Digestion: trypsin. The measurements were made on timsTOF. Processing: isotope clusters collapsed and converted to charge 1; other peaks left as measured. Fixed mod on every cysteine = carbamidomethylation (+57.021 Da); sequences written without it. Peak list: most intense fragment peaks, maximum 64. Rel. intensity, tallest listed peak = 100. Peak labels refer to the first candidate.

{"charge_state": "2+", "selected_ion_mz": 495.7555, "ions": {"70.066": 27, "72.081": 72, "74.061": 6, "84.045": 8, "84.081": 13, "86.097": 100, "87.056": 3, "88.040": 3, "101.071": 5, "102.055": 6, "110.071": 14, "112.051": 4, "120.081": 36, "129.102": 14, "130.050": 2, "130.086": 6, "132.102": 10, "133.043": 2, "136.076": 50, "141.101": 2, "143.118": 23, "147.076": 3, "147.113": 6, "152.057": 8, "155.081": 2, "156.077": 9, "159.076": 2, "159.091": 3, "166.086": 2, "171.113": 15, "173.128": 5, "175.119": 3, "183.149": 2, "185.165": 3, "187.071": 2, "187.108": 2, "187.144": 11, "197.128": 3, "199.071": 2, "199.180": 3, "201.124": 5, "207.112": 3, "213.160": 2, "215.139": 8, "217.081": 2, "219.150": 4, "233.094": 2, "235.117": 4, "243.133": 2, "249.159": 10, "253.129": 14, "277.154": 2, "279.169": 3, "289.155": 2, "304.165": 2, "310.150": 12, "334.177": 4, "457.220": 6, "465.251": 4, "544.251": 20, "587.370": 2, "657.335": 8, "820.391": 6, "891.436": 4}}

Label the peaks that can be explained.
{"156.077": "y1", "253.129": "y2", "310.150": "y3", "457.220": "y4", "544.251": "y5", "657.335": "y6", "820.391": "y7", "891.436": "y8", "171.113": "b2", "334.177": "b3", "235.117": "y2-H2O", "143.118": "a2", "155.081": "int GP", "173.128": "int IS-CO", "201.124": "int IS", "249.159": "int YI-CO", "277.154": "int YI", "70.066": "immonium P", "72.081": "immonium V", "86.097": "immonium L/I", "110.071": "immonium H", "120.081": "immonium F", "136.076": "immonium Y"}

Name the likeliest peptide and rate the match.
VAYISFGPH - 0.99

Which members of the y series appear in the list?
y1, y2, y3, y4, y5, y6, y7 and y8.

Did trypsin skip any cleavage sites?
Count: 0.

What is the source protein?
Large ribosomal subunit protein eL14 (Rpl14, Q9CR57), residues 12 to 20; the same sequence is also encoded elsewhere (other genes: 1).